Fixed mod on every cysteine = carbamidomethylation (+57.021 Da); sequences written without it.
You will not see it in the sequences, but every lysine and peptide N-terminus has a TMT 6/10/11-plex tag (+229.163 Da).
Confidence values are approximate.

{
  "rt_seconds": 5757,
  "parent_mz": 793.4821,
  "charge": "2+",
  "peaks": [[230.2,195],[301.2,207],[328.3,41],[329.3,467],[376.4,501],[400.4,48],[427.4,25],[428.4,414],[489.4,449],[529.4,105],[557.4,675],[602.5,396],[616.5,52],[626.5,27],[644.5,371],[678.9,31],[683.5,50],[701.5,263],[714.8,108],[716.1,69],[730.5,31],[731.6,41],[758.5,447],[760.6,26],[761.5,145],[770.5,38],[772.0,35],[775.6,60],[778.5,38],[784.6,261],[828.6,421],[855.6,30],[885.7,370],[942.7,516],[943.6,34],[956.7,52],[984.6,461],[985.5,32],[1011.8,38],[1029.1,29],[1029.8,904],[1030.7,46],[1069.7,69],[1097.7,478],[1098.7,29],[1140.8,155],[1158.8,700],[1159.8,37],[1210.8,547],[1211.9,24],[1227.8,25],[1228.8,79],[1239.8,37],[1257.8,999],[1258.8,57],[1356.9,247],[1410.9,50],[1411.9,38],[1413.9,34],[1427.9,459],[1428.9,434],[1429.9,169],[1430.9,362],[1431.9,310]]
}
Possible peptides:
* VVESGGPEILK, high
Modifications: only the fixed ones
Calculated monoisotopic mass: 1584.9493 Da
Backbone bonds with an ion: 10 of 10
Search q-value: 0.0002
Species: Homo sapiens
Stretches of unproven order: none
Explained peaks: a1 = 301.2 | b1 = 329.3 | y1 = 376.4 | a2 = 400.4 | b2 = 428.4 | y2 = 489.4 | a3 = 529.4 | b3 = 557.4 | y3 = 602.5 | a4 = 616.5 | b4-H2O = 626.5 | b4 = 644.5 | b5-H2O = 683.5 | b5 = 701.5 | a6 = 730.5 | y4 = 731.6 | b6 = 758.5 | parent-H2O²⁺ = 784.6 | y5 = 828.6 | b7 = 855.6 | y6 = 885.7 | y7 = 942.7 | y7 isotope = 943.6 | a8 = 956.7 | b8 = 984.6 | b8 isotope = 985.5 | y8-H2O = 1011.8 | y8 = 1029.8 | y8 isotope = 1030.7 | a9 = 1069.7 | b9 = 1097.7 | b9 isotope = 1098.7 | y9-H2O = 1140.8 | y9 = 1158.8 | y9 isotope = 1159.8 | b10 = 1210.8 | b10 isotope = 1211.9 | y10-H2O = 1239.8 | y10 = 1257.8 | y10 isotope = 1258.8

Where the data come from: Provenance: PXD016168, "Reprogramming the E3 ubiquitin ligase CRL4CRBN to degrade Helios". The origin of the sample is Homo sapiens. Experimental condition: run type: fraction series; strain: Jurkat; material: cells; health: T-cell acute lymphoblastic leukemia cell line; time: 4 hours; tmt channels: vehicle (DMSO) x3, ALV1 1 µM, ALV2 1 µM; fraction: 16. Proteolytic enzyme: trypsin. The spectra come from Orbitrap Fusion Lumos, and fragmentation was by CID. Low-resolution MS/MS; allow 0.5 m/z on fragment masses.